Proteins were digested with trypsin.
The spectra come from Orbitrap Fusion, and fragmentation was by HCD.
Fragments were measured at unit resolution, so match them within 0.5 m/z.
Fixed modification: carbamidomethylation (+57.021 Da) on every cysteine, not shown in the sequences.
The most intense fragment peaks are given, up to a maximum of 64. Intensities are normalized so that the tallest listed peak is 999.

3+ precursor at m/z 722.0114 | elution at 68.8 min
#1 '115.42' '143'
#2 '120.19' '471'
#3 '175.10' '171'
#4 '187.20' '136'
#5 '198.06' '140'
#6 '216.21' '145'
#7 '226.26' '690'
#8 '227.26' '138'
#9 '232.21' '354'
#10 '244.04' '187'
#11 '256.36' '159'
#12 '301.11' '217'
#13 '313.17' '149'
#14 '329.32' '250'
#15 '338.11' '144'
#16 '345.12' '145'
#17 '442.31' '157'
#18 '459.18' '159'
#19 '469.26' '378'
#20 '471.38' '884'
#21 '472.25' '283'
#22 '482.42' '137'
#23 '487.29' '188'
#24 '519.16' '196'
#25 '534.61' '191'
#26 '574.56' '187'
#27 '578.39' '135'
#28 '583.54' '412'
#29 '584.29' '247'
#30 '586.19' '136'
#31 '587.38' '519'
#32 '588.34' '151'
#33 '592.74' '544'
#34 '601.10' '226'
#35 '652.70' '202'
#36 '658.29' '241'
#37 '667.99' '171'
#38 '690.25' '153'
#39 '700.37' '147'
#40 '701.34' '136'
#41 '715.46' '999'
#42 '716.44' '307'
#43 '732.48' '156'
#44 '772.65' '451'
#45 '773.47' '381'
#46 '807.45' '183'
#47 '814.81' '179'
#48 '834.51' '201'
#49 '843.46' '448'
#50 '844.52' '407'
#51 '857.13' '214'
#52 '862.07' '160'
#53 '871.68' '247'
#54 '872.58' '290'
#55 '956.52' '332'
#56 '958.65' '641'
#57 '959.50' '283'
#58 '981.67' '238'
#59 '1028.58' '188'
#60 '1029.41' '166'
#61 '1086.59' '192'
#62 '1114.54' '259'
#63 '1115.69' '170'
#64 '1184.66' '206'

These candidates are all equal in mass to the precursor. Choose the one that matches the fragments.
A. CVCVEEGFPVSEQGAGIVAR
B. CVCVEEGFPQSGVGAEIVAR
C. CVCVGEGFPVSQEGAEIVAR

Option: B; peptide: CVCVEEGFPQSGVGAEIVAR.

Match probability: 99%
Matched peaks: 120.19 imm. F | 175.10 y1 | 232.21 a2 | 345.12 y3 | 519.16 b4 | 587.38 y5 | 588.34 y5 iso1 | 592.74 y12²⁺ | 658.29 y6 | 715.46 y7 | 716.44 y7 iso1 | 834.51 b7 | 871.68 y9 | 958.65 y10 | 959.50 y10 iso1 | 1086.59 y11